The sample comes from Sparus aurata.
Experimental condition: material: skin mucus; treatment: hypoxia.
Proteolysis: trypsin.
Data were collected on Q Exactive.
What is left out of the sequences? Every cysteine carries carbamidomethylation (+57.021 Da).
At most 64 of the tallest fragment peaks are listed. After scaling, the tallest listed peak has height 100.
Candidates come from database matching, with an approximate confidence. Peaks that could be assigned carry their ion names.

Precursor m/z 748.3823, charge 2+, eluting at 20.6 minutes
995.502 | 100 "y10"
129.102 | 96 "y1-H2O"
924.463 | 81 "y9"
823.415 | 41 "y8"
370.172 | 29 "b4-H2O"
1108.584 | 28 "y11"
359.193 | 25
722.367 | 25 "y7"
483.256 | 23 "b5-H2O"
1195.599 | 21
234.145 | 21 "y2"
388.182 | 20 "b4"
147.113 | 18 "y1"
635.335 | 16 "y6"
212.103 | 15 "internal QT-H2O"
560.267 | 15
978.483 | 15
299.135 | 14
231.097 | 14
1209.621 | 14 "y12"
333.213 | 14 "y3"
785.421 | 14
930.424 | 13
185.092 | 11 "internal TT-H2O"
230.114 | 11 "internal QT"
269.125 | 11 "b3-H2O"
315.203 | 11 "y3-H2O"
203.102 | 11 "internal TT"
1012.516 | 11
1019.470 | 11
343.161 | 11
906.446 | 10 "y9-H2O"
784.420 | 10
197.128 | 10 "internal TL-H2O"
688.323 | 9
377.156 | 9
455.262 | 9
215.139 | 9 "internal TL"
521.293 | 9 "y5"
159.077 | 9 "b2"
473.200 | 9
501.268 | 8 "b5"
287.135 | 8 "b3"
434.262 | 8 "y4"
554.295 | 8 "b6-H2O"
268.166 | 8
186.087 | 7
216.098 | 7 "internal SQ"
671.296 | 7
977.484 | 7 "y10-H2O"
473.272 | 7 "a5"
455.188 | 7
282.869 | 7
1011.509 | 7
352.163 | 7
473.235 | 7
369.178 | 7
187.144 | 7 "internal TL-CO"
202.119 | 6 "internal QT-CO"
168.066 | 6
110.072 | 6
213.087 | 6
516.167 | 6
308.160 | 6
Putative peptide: ASQTLATTSNSTVSK
Confidence in the match: very strong
Modified residues: none; Matched intensity: 70%; Bonds covered: 13 of 14; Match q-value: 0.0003; Protein's organism: Sparus aurata; Order not shown by the fragments: A1-S2